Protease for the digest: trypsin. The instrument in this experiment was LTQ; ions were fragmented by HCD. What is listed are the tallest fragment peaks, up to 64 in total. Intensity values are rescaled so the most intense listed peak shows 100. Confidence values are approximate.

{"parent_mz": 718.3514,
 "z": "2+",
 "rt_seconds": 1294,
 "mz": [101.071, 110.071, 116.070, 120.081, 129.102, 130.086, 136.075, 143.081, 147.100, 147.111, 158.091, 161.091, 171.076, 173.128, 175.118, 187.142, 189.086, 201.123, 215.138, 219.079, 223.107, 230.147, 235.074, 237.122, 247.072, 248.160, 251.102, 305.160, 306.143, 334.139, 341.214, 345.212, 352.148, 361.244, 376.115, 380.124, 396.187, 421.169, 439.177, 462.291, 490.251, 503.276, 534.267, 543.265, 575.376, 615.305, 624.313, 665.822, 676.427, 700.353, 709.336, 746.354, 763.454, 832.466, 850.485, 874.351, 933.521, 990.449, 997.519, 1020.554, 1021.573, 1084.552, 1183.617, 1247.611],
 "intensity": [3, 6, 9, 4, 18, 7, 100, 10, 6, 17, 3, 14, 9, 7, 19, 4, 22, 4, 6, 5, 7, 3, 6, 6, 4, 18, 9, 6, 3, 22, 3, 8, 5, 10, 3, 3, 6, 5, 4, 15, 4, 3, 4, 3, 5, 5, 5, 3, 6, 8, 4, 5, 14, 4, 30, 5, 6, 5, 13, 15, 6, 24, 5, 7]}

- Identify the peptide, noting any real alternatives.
  STYSM[Oxidation]SSTLTLTK
Chance of being right: 0.99

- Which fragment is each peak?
  imm Y 136.075 | y8 850.485 | y10 1084.552 | b3-H2O 334.139 | b2 189.086 | y2 248.160 | y1-H2O 129.102 | y1 147.111 | y4 462.291 | y10-CH4SO 1020.554 | a2 161.091 | y7 763.454 | y9 997.519 | y3 361.244 | b2-H2O 171.076 | int(YS) 251.102 | y1-NH3 130.086 | y11 1247.611 | int(YS-CO) 223.107 | int(SM[Oxidation]) 235.074 | y9-CH4SO 933.521 | int(TL) 215.138 | y6 676.427 | b4-H2O 421.169 | y11-CH4SO 1183.617 | b3 352.148 | y11++ 624.313 | y5 575.376 | y11-H2O++ 615.305 | b4 439.177 | parent-H2O++ 709.336 | y10-NH3++ 534.267 | y8-H2O 832.466 | int(TL-CO) 187.142 | y9-H2O++ 490.251 | y2-H2O 230.147 | y12-H2O++ 665.822

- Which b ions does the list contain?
  b2, b3 and b4.

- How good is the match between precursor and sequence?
  That is an error of -2.1 ppm, since the calculated m/z is 718.3529.

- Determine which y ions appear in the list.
  y1, y2, y3, y4, y5, y6, y7, y8, y9, y10 and y11.

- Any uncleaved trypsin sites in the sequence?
  It has none.